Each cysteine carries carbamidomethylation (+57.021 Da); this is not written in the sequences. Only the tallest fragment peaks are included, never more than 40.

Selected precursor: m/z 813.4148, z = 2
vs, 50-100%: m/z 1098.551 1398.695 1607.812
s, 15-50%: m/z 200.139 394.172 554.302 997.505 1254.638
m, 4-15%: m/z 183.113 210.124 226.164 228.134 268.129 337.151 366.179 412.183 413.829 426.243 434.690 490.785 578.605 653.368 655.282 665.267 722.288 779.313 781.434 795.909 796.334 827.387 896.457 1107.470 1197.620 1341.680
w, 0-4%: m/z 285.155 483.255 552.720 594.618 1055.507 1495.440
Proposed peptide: QVGSGVTTDQVQAEAK(+8), 0.99
PTMs: a heavy SILAC label on K16
Theoretical neutral mass: 1624.8148 Da
Backbone bonds with an ion: 12 of 15
Annotation: 1098.551: y10, 1398.695: y14, 997.505: y9, 200.139: a2, 1254.638: y12, 554.302: y5, 228.134: b2, 896.457: y8, 226.164: y2, 412.183: b5-17, 426.243: y4, 1341.680: y13, 781.434: y7, 210.124: b2-18, 653.368: y6, 827.387: b9-18, 268.129: b3-17, 1197.620: y11, 285.155: b3, 1055.507: b11-17

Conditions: The sample was prepared from Homo sapiens. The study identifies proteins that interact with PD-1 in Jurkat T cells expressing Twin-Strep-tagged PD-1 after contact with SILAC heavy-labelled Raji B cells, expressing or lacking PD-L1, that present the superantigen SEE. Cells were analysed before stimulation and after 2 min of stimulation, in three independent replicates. Sample conditions: strain: Jurkat T cells with heavy-labelled Raji B cells; material: PD-1-OST affinity-purified complexes from cell lysate; extract: Strep-Tactin affinity purification. Protease: trypsin. Acquired on Orbitrap Fusion Lumos. Where isotope peaks gave a fragment's charge, it was converted to its singly charged m/z.